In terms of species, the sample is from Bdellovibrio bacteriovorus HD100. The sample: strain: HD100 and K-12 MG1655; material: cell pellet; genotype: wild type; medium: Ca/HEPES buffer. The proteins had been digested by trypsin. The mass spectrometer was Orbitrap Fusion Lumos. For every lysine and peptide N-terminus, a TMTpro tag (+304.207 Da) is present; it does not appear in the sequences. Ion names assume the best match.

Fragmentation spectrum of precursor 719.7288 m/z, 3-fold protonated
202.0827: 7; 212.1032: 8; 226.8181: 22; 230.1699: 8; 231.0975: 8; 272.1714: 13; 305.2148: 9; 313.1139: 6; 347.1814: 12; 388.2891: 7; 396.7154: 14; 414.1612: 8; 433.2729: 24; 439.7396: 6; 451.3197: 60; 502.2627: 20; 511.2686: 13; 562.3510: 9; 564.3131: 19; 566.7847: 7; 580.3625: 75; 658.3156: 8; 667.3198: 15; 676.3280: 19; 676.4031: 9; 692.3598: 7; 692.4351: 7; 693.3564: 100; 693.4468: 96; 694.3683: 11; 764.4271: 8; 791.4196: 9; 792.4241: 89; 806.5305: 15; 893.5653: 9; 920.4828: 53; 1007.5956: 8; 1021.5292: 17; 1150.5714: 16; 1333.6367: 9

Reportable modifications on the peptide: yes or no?
Negative.

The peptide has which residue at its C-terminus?
K, lysine.

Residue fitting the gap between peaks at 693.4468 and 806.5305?
Delta = 113.0837; match: leucine or isoleucine (L/I) (residue mass 113.0841).

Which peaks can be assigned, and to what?
y1 451.3197
y2 580.3625
y3 693.4468
y4 806.5305
y5 893.5653
b1 433.2729
b2 564.3131
b3 693.3564
b4 792.4241
b5 920.4828
b6 1021.5292
b7 1150.5714
y2-H2O 562.3510
b3-NH3 676.3280
b9-H2O 1333.6367
a4 764.4271
int(NS) 202.0827
int(TE) 231.0975
tag ion 305.2148

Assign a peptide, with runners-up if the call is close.
1) QMEVQTENSILEK (prob. 99%)

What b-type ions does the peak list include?
b1, b2, b3, b4, b5, b6 and b7.

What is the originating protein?
Uncharacterized protein (Bd2124, Q6ML92), residues 39 to 51.

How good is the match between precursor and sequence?
m/z calculated: 719.7287. Resulting error: +0.1 ppm.

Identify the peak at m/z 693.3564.
m/z 693.3564 = b3; the first 3 residues (QME), charge 1+.